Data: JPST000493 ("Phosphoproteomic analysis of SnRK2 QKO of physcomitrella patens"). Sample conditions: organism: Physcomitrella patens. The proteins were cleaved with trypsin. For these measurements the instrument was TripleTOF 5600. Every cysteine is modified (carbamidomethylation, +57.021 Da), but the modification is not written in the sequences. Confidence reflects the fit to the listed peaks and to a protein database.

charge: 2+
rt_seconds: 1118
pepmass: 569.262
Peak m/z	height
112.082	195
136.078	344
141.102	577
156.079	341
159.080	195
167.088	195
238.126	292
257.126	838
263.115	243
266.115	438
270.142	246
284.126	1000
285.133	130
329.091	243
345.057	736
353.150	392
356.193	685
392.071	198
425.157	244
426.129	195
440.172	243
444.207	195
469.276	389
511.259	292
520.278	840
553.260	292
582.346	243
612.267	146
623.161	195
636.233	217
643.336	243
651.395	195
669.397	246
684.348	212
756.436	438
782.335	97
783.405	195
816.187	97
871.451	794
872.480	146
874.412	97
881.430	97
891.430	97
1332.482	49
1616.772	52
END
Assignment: S[Phospho]VDSSLLVTH (99%)
Mods: phosphorylation on S1
Monoisotopic mass: 1136.5115 Da
Matched intensity: 44%
Backbone bonds with an ion: 7 of 9
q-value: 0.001
Residues whose order the peaks leave open: S1-V2, S5-L6
Labelled peaks: 156.079 -> y1, 257.126 -> y2, 284.126 -> b3-H3PO4, 356.193 -> y3, 469.276 -> y4, 520.278 -> precursor-H3PO4²⁺, 651.395 -> y6-H2O, 669.397 -> y6, 684.348 -> b7-H3PO4, 756.436 -> y7, 782.335 -> b7, 871.451 -> y8